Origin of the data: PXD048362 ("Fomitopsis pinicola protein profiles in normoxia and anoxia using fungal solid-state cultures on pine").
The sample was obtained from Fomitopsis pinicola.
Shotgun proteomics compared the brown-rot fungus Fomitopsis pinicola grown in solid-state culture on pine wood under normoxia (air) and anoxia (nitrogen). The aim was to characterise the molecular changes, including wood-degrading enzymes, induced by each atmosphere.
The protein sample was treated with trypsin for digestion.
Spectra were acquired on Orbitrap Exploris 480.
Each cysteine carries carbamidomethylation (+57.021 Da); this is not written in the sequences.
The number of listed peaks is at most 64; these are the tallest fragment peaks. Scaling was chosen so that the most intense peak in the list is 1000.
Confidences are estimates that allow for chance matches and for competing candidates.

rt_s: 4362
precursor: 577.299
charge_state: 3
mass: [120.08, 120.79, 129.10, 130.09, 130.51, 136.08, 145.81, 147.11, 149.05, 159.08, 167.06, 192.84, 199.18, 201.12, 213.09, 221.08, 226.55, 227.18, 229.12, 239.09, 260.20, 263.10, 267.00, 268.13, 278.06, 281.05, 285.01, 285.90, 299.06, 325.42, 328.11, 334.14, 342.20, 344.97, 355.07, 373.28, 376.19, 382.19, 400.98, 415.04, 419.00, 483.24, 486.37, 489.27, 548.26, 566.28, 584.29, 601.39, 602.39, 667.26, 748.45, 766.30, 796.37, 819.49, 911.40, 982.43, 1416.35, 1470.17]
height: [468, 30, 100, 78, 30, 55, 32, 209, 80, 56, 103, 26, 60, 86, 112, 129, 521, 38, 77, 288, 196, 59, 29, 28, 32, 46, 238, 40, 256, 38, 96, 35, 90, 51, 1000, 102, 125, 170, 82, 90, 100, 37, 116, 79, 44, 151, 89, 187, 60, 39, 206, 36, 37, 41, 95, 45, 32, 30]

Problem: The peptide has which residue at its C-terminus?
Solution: Lysine, written K.

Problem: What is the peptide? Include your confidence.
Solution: MLHTTPDDAFDIIIK (99%)

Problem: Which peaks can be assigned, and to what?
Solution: 120.08: immonium F | 129.10: y1-H2O | 130.09: y1-NH3 | 147.11: y1 | 260.20: y2 | 328.11: int. PDD | 334.14: int. DAF | 342.20: int. DII | 373.28: y3 | 376.19: int. FDI | 382.19: b3 | 483.24: b4 | 486.37: y4 | 489.27: int. FDII | 566.28: b5-H2O | 584.29: b5 | 601.39: y5 | 748.45: y6 | 796.37: b7 | 819.49: y7 | 911.40: b8 | 982.43: b9

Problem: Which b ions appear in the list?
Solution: b3, b4, b5, b7, b8 and b9.

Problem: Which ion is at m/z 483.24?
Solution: The peak at m/z 483.24 comes from b4, that is, the first 4 residues (MLHT), charge 1+.